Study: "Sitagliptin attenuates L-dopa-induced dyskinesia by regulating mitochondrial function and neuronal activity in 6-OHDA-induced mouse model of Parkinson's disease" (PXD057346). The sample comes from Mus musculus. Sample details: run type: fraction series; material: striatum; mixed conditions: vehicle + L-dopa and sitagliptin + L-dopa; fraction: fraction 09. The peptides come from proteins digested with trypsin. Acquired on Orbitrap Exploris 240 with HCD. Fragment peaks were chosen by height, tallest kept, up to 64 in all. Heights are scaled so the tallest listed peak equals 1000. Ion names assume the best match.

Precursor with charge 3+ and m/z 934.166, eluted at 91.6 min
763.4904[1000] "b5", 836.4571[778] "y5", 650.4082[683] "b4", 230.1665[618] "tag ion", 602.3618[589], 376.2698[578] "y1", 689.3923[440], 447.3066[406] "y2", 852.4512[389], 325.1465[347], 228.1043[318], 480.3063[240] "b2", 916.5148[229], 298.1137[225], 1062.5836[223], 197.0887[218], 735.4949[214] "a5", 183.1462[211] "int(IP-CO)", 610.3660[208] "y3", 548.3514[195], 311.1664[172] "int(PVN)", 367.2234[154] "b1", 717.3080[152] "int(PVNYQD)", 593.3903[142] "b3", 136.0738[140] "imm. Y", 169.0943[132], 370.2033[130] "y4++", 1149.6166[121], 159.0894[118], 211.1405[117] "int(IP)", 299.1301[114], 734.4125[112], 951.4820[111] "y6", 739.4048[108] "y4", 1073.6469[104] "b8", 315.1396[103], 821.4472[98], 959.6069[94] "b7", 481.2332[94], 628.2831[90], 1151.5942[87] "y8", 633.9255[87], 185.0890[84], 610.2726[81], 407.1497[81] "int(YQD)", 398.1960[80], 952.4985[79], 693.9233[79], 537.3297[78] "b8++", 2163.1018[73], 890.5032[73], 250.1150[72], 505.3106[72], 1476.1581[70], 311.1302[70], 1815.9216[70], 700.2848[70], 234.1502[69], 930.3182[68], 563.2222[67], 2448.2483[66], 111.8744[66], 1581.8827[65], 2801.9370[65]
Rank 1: (+229.16)-HILGIPVNYQDVASIDPEYAK(+229.16), 99%
Modifications: a TMT 6/10/11-plex tag on the N-terminus and a TMT 6/10/11-plex tag on K21
Chemical formula: C123[13C]8H204N28[15N]2O37
Matched intensity: 54%
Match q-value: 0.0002
Observed mass: 2799.476 Da
Residues whose order the peaks leave open: P6-V7, Y9-A13, S14-I15